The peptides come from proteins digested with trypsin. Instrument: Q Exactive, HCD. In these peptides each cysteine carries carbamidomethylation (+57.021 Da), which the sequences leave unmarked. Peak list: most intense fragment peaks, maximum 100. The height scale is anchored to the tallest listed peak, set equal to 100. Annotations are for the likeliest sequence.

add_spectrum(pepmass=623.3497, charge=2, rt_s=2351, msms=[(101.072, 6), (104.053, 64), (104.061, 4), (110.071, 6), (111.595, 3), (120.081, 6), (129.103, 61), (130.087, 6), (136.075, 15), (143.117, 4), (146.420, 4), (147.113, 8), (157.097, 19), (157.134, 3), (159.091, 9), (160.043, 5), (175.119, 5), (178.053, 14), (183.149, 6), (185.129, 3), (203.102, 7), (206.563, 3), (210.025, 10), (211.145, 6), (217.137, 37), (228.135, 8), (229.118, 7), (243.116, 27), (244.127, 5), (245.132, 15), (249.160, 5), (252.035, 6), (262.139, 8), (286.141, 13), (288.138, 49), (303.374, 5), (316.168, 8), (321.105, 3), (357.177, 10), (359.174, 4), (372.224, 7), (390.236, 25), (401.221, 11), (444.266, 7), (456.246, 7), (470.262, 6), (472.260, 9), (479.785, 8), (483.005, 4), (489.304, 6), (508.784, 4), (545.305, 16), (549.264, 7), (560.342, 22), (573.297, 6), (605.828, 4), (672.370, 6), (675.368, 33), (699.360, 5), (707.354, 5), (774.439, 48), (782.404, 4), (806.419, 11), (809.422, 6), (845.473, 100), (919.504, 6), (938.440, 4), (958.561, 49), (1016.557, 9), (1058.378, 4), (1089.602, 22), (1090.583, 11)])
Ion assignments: [(845.47, "y8"), (104.05, "Imm-M"), (129.10, "a2"), (958.56, "y9"), (288.14, "b3"), (774.44, "y7"), (217.14, "internal-ML-28"), (675.37, "y6"), (390.24, "y3"), (1089.60, "y10"), (560.34, "y5"), (157.10, "b2"), (545.31, "y10^2"), (245.13, "internal-ML"), (286.14, "internal-AVD"), (401.22, "b4"), (357.18, "internal-AVDA"), (472.26, "b5"), (262.14, "y2"), (479.79, "y9^2"), (147.11, "y1"), (316.17, "internal-MLA"), (444.27, "a5"), (372.22, "y3-18"), (489.30, "y4"), (130.09, "y1-17"), (244.13, "y2-18"), (157.13, "internal-LA-28"), (185.13, "internal-LA")]
ID: GVMLAVDAVKDK [99%]
Modified residues: none; Elemental formula: C54H96N14O17S; Theoretical neutral mass: 1244.6799 Da; Mass error: +4.0 ppm; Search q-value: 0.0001